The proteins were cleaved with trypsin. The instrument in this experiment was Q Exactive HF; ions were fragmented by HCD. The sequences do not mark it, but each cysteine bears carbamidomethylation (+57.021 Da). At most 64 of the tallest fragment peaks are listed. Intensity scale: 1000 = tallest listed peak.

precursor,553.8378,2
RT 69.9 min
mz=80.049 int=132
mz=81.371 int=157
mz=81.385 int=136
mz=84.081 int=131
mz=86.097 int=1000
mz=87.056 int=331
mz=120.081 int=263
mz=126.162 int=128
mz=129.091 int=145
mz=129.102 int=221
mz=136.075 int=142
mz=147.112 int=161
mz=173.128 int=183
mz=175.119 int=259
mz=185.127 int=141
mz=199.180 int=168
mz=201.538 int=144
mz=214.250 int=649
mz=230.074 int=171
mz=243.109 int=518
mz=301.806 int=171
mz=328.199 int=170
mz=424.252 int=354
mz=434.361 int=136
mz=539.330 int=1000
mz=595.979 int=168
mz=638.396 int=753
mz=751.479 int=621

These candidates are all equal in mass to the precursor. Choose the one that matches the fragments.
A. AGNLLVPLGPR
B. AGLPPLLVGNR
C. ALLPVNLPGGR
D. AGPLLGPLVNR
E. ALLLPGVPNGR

Answer: A
b and y ions that find a matching peak: 5 for A, 1 for B, 2 for C, 2 for D and 2 for E.

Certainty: very strong
Fragment annotation:
  86.097 immonium L/I
  87.056 immonium N
  175.119 y1
  243.109 b3
  539.330 y5
  638.396 y6
  751.479 y7